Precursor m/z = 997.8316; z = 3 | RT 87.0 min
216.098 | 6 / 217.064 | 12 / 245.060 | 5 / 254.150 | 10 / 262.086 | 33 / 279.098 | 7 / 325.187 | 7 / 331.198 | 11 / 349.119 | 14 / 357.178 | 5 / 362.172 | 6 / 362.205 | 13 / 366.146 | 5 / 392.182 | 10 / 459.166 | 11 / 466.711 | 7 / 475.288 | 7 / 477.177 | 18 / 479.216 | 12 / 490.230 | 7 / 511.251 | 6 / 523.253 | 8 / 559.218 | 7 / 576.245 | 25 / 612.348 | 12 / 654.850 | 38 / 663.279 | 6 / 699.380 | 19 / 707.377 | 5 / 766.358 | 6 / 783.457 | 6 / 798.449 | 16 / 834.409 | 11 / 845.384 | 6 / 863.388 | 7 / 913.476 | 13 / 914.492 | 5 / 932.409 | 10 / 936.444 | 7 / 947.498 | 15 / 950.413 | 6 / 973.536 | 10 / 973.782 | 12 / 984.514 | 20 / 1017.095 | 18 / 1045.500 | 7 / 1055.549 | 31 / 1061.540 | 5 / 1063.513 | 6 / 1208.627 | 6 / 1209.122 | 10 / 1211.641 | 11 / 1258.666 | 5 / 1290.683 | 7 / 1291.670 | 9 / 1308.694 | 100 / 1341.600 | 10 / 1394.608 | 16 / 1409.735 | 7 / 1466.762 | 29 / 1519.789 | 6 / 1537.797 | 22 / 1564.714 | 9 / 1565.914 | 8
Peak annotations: 362.205 -> y_3, 475.288 -> y_4, 612.348 -> y_5, 699.380 -> y_6, 798.449 -> y_7, 913.476 -> y_8, 984.514 -> y_9, 1055.549 -> y_10, 1211.641 -> y_12, 1308.694 -> y_13, 654.850 -> y_13^2, 1409.735 -> y_14, 1466.762 -> y_15, 1537.797 -> y_16, 1208.627 -> y_24^2, 262.086 -> b_2, 349.119 -> b_3, 477.177 -> b_4, 576.245 -> b_5, 663.279 -> b_6, 863.388 -> b_8, 1063.513 -> b_10, 1341.600 -> b_12, 1290.683 -> y_13-H2O, 1291.670 -> y_13-NH3, 1519.789 -> y_16-H2O, 245.060 -> b_2-NH3, 459.166 -> b_4-H2O, 559.218 -> b_5-NH3, 845.384 -> b_8-H2O, 932.409 -> b_9-H2O, 1045.500 -> b_10-H2O, 216.098 -> SQ internal, 254.150 -> PGV internal, 279.098 -> YD internal, 325.187 -> PGVA internal, 357.178 -> DIAG internal, 392.182 -> LYD internal, 479.216 -> SLYD internal, 511.251 -> PGVAAD internal, 1209.122 -> y_24^2 M+1
Assignment: M(ox)NSQVSSLSLYDIAGTPGVAADVSHINTK
Conf.: very high
PTMs: oxidation on M1
Mass error: +2.5 ppm
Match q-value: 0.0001
Measured neutral mass: 2990.473 Da

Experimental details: Source species: Chlamydomonas reinhardtii. The proteins had been digested by trypsin. Which instrument? Orbitrap Exploris 480.